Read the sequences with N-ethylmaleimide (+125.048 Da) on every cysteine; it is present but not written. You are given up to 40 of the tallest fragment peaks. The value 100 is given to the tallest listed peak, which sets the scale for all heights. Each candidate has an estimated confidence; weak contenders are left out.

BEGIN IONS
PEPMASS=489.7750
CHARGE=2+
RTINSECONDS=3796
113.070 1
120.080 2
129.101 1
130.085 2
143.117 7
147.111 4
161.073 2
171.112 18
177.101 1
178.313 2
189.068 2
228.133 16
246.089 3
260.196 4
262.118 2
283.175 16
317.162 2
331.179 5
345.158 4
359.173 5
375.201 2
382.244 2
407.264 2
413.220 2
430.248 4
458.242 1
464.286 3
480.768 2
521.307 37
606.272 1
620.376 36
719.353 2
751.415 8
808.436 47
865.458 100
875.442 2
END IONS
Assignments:
  865.458 y9
  808.436 y8
  521.307 y5
  620.376 y6
  171.112 b2
  228.133 b3
  751.415 y7
  143.117 a2
  359.173 b4
  331.179 a4
  260.196 y2
  345.158 int. GGMV
  430.248 a5
  147.111 y1
  464.286 y4
  246.089 int. GGM
  407.264 y3
  161.073 int. GM-CO
  719.353 b8
  480.768 p-H2O 2+
  120.080 immonium F
  262.118 int. GGF
  375.201 int. GGFL
  189.068 int. GM
  130.085 y1-NH3
  458.242 b5
  129.101 y1-H2O
Shortlist:
#1 LGGMVGGFLK | almost certain
Mods: none
Molecular formula: C45H75N11O11S
Precursor error: -1.4 ppm
Share of listed intensity explained: 92%
Cleavages seen: 9 of 9
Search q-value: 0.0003
Precursor neutral mass: 977.535 Da
Stretches of unproven order: none

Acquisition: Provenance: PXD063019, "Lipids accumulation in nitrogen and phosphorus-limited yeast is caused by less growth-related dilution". The study covers Yarrowia lipolytica and Rhodotorula toruloides. Conditions of this sample: strain: IFO0880; material: cells; method: label-free data-dependent acquisition, Orbitrap Fusion Lumos. The peptides come from proteins digested with trypsin. Tandem mass spectra were obtained by HCD.